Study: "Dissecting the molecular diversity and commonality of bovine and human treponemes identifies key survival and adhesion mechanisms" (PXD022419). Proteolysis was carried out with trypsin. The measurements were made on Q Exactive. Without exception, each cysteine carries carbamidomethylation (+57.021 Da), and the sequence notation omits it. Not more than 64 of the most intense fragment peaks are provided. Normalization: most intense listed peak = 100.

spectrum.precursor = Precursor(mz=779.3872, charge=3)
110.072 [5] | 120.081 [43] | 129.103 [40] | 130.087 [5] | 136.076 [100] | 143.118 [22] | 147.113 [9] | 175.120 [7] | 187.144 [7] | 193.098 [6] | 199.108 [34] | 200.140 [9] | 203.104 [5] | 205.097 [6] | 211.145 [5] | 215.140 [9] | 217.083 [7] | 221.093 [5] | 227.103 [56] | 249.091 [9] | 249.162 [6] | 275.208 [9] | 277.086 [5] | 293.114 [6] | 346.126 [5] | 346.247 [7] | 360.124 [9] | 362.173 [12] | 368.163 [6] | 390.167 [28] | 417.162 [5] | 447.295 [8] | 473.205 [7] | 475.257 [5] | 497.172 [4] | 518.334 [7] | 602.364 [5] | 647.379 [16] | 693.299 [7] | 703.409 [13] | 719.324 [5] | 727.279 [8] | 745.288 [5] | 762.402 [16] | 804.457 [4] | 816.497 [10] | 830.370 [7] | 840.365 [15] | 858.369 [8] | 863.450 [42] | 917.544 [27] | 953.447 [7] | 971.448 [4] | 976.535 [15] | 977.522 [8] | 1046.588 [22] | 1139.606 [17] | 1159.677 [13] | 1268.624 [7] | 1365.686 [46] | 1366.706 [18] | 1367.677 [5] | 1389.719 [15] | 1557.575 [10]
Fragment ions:
147.113,y1 +K
275.208,y2 +K
346.247,y3 +A
447.295,y4 +T
518.334,y5 +A
647.379,y6 +E
762.402,y7 +D
863.450,y8 +T
976.535,y9 +L
1139.606,y10 +Y
1268.624,y11 +E
1365.686,y12 +P
205.097,b2 +FG
368.163,b3 +Y
745.288,b6 +EM(ox)T
858.369,b7 +L
971.448,b8 +I
129.103,y1-18
130.087,y1-17
727.279,b6-18
840.365,b7-18
953.447,b8-18
187.144,int TL-28
193.098,int GY-28
199.108,int PE-28
200.140,int AK
211.145,int IP
215.140,int TL
217.083,int TD
221.093,int GY
227.103,int PE
249.091,int M(ox)T
277.086,int EM(ox)
293.114,int YE
346.126,int TDE
362.173,int M(ox)TL
390.167,int PEY
417.162,int TDEA
475.257,int M(ox)TLI
497.172,int GYEM(ox)
719.324,int PEYLTD
120.081,immonium F
136.076,immonium Y
Proposed sequence: FGYEM(ox)TLIPEYLTDEATAKK
Estimated probability: 99%
Mods: oxidation on M5 | Matched intensity: 75% | Backbone bonds with an ion: 16 of 19 | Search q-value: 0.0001 | Observed mass: 2335.140 Da | Order not fixed by the main ion series: F1-G2, E4-T6